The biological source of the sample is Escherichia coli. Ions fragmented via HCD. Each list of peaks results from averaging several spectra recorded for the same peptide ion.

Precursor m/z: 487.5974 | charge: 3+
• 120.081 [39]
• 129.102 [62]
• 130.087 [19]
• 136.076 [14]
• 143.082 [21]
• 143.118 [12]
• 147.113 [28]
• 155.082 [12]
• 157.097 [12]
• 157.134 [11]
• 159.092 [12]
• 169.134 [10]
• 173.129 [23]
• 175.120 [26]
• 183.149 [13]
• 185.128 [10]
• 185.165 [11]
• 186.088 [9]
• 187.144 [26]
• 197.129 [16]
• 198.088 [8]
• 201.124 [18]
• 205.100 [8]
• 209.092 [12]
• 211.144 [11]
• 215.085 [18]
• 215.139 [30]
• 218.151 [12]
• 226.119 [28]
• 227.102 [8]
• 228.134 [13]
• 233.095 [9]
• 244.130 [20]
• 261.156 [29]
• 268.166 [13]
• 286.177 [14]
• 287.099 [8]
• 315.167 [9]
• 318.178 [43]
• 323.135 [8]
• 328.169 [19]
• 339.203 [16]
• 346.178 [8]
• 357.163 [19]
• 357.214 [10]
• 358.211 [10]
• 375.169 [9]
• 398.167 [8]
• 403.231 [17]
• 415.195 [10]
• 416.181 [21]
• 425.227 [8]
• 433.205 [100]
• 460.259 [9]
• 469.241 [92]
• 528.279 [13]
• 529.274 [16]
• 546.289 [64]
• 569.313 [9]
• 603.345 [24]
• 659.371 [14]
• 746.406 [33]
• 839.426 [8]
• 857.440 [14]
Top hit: AAMTLVQSLLN(+0.98)GNK (prob. 0.98)
Molecular formula: C62H109N17O21S
Calculated monoisotopic mass: 1459.7705 Da
Matched intensity: 44%
Source protein: DnaA initiator-associating protein DiaA (diaA, P66817)
Protein positions: 30-43
Stretches of unproven order: M3-T4, L5-Q7
Identified fragments: {"y1-H2O": 129.102, "y1-NH3": 130.087, "b2": 143.082, "y1": 147.113, "y2-NH3": 244.130, "y2": 261.156, "internal N(+0.98)GN": 287.099, "internal VQS": 315.167, "y3": 318.178, "internal MTL-H2O": 328.169, "internal MTL": 346.178, "b4-H2O": 357.163, "b4": 375.169, "y4-H2O": 415.195, "y4-NH3": 416.181, "y4": 433.205, "y5": 546.289, "b6-H2O": 569.313, "y6": 659.371, "y7": 746.406, "y8-NH3": 857.440}